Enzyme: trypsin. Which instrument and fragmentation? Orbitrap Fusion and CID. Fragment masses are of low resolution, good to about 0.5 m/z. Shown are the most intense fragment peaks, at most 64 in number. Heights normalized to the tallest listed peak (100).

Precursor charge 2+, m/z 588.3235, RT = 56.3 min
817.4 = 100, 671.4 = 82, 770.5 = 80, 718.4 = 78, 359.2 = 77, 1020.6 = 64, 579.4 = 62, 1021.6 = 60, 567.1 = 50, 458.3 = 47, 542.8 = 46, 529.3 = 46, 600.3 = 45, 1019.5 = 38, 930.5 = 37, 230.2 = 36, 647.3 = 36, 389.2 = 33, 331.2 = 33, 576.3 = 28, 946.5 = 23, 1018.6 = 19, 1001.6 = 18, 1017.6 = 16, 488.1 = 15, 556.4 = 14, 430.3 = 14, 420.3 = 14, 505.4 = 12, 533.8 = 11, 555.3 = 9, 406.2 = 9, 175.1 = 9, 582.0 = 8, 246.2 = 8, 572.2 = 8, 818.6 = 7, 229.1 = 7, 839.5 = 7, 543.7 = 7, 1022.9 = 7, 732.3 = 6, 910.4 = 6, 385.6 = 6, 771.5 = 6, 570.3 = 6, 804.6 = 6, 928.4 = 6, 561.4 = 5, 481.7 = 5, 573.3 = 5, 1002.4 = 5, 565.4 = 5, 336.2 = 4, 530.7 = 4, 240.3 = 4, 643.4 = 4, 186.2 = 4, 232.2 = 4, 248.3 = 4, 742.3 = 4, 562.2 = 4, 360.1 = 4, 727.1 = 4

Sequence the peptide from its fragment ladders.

The precursor has m/z 588.3235 and charge 2+, which gives a neutral mass of 1174.632 Da.

y ladder (C-terminus first), start = water + proton (19.018):
y1 175.1: +156.1 = R
y2 246.2: +71.1 = A
y3 406.2: +160.0 = C(+57.02)
y4 505.4: +99.2 = V
y5 576.3: +70.9 = A
y6 647.3: +71.0 = A
y7 718.4: +71.1 = A
y8 817.4: +99.0 = V
Delta (MH+ - last y): 358.2 = E with the terminal +229.16

b series read N-terminus first; origin at a proton (1.007):
b1 359.2: +358.2 = E with the terminal +229.16
b2 458.3: +99.1 = V
b3 529.3: +71.0 = A
b4 600.3: +71.0 = A
b5 671.4: +71.1 = A
b6 770.5: +99.1 = V
b7 930.5: +160.0 = C(+57.02)
b8 1001.6: +71.1 = A
Interval from the last b ion to the full peptide (MH+ less H2O): 156.0 = R

The peptide matched here is [+229.1629]-EVAAAVC[+57.0215]AR; its mass is calculated as 1174.633 Da.

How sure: 0.99
Interpreted peaks: 175.1 [y1], 229.1 [y2-NH3], 246.2 [y2], 331.2 [a1], 359.2 [b1], 360.1 [b1 13C], 389.2 [y3-NH3], 406.2 [y3], 430.3 [a2], 458.3 [b2], 505.4 [y4], 529.3 [b3], 576.3 [y5], 579.4 [precursor-H2O++], 600.3 [b4], 643.4 [a5], 647.3 [y6], 671.4 [b5], 718.4 [y7], 770.5 [b6], 771.5 [b6 13C], 817.4 [y8], 818.6 [y8 13C], 930.5 [b7], 1001.6 [b8]